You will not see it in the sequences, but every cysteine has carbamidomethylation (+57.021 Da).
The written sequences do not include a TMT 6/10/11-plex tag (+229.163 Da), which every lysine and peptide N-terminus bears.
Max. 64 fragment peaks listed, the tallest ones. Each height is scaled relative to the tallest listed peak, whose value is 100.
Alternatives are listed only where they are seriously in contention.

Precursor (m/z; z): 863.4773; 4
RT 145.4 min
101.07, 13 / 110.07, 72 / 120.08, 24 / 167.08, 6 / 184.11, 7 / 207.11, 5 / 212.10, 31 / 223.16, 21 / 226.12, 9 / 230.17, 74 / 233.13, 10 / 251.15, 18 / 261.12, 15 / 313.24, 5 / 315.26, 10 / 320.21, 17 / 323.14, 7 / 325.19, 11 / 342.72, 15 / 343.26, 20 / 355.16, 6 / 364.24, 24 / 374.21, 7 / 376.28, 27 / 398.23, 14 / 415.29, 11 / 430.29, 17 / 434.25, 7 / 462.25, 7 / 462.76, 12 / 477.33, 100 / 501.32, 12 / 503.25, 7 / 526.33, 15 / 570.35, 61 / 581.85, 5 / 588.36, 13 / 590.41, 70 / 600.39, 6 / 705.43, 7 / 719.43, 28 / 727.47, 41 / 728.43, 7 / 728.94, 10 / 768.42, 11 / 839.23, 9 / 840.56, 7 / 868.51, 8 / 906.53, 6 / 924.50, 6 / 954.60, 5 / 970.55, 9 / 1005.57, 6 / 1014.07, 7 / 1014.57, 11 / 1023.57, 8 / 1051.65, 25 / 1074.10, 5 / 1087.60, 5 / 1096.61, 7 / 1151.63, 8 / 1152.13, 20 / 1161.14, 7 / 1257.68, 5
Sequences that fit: {"LSAS[Phospho]PQEVGKPYLESFQPNLHITK": 0.99}
Modifications: phosphorylation on S4; Elemental formula: C146[13C]12H252N34[15N]3O46P; Intensity explained: 84%; Order taken from the database: S4-K10, P11-Q17
Peak annotations: {"y1 +K": 376.28, "y2 +T": 477.33, "y3 +I": 590.41, "y4 +H": 727.47, "y4++": 364.24, "y5 +L": 840.56, "y6 +N": 954.60, "y7 +P": 1051.65, "y7++": 526.33, "b1 +L": 343.26, "b2 +S": 430.29, "b3 +A": 501.32, "b10++": 768.42, "y8-NH3++": 581.85, "b4-H3PO4": 570.35, "b7-H3PO4": 924.50, "b8-H3PO4": 1023.57, "b10-H3PO4++": 719.43, "b14-H3PO4++": 970.55, "b15-H3PO4++": 1014.07, "b16-H3PO4++": 1087.60, "b17-H3PO4++": 1151.63, "a1": 315.26, "int. PN-CO": 184.11, "int. PN": 212.10, "int. LH-CO": 223.16, "int. PQ": 226.12, "int. PY-CO": 233.13, "int. LH": 251.15, "int. PY": 261.12, "int. PNL": 325.19, "int. PQE": 355.16, "int. PYL": 374.21, "int. GK": 415.29, "int. PNLH": 462.25, "int. PYLE": 503.25, "int. PQEVGK": 868.51, "imm. Q": 101.07, "imm. H": 110.07, "imm. F": 120.08, "whole tag": 230.17, "b15-H3PO4++ isotope": 1014.57, "b17-H3PO4++ isotope": 1152.13}

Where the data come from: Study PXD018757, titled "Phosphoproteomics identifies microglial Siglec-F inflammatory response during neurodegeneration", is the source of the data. Species of origin: Mus musculus. The sample: method: TMT labelled, phosphopeptide enrichment, LC-MS/MS. Enzyme: trypsin. Fragmentation used: HCD.